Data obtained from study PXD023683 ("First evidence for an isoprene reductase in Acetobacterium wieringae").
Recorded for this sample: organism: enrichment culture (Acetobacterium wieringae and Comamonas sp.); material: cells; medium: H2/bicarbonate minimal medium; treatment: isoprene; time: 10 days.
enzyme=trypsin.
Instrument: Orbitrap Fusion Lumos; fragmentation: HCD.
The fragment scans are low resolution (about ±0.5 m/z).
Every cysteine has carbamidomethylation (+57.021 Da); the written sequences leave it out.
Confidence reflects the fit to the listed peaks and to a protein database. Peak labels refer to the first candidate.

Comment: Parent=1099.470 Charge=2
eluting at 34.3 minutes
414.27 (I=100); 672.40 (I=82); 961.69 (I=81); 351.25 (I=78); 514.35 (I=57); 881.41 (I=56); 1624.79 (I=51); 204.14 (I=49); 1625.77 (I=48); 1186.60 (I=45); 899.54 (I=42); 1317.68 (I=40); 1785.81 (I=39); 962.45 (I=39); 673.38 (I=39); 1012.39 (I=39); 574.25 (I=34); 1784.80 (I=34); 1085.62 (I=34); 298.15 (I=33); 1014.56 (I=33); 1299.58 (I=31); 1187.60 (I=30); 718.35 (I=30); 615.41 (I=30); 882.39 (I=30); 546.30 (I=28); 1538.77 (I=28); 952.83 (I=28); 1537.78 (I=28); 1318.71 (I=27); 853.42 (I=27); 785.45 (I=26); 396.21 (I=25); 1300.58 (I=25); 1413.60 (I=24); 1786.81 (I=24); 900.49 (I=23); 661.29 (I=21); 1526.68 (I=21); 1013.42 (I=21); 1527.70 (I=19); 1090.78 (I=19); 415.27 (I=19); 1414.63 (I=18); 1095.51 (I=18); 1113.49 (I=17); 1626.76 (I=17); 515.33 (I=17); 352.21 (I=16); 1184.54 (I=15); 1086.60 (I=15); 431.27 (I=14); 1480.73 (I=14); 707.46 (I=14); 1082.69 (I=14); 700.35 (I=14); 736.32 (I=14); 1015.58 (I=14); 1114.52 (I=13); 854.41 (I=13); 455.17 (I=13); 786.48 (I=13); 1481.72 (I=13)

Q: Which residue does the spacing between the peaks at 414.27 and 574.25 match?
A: A gap of 159.98 fits cysteine (C) with carbamidomethylation, residue mass 160.03.

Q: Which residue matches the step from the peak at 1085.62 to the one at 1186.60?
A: The spacing comes out at 100.98. That corresponds to threonine (T), residue mass 101.05.

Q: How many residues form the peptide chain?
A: Its length is 19 residues.

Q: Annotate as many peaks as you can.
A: y2 = 204.14 | y3 = 351.25 | y3 M+1 = 352.21 | b3-H2O = 396.21 | b3 = 414.27 | b3 M+1 = 415.27 | y4 = 514.35 | y4 M+1 = 515.33 | a4 = 546.30 | b4 = 574.25 | y5 = 615.41 | b5 = 661.29 | y6 = 672.40 | y6 M+1 = 673.38 | b6-H2O = 700.35 | b12++ = 707.46 | b6 = 718.35 | y7 = 785.45 | y7 M+1 = 786.48 | a7 = 853.42 | b7 = 881.41 | b7 M+1 = 882.39 | y8 = 899.54 | y8 M+1 = 900.49 | y17++ = 961.69 | b8 = 1012.39 | b8 M+1 = 1013.42 | y9 = 1014.56 | y9 M+1 = 1015.58 | y10 = 1085.62 | y10 M+1 = 1086.60 | precursor-H2O++ = 1090.78 | b9-H2O = 1095.51 | b9 = 1113.49 | b9 M+1 = 1114.52 | b10 = 1184.54 | y11 = 1186.60 | y11 M+1 = 1187.60 | b11 = 1299.58 | b11 M+1 = 1300.58 | y12 = 1317.68 | y12 M+1 = 1318.71 | b12 = 1413.60 | b12 M+1 = 1414.63 | y13 = 1480.73 | y13 M+1 = 1481.72 | b13 = 1526.68 | b13 M+1 = 1527.70 | y14 = 1537.78 | y14 M+1 = 1538.77 | y15 = 1624.79 | y15 M+1 = 1625.77 | y16 = 1784.80 | y16 M+1 = 1785.81

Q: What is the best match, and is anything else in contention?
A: FEHCSGYMTADNLGTYFGK
Estimated confidence: near certain
Lower-ranked matches: none close